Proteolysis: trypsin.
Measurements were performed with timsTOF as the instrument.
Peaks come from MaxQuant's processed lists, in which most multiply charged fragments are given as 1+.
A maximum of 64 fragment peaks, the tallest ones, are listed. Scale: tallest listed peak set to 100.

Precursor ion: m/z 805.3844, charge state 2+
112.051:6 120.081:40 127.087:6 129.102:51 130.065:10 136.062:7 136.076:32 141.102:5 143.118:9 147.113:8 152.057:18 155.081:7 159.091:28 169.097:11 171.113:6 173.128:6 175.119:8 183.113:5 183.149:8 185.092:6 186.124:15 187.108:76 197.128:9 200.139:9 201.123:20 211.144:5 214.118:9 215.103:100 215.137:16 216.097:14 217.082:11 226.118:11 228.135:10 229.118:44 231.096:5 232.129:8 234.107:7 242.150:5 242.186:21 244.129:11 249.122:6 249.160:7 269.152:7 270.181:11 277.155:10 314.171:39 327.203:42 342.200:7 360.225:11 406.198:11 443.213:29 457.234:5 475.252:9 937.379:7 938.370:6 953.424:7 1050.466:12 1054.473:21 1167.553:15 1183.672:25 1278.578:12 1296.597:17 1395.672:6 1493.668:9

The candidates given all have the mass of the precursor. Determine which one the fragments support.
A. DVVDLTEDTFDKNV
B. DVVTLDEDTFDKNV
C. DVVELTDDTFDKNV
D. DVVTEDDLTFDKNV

C - DVVELTDDTFDKNV. Matched b and y fragment ions: 7 for A, 7 for B, 11 for C and 7 for D.

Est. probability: 0.99
Interpreted peaks: 232.129 = y2; 360.225 = y3; 475.252 = y4; 953.424 = y8; 1054.473 = y9; 1167.553 = y10; 1296.597 = y11; 1395.672 = y12; 215.103 = b2; 314.171 = b3; 443.213 = b4; 214.118 = y2-H2O; 1278.578 = y11-H2O; 187.108 = a2; 342.200 = int(VEL); 120.081 = Imm-F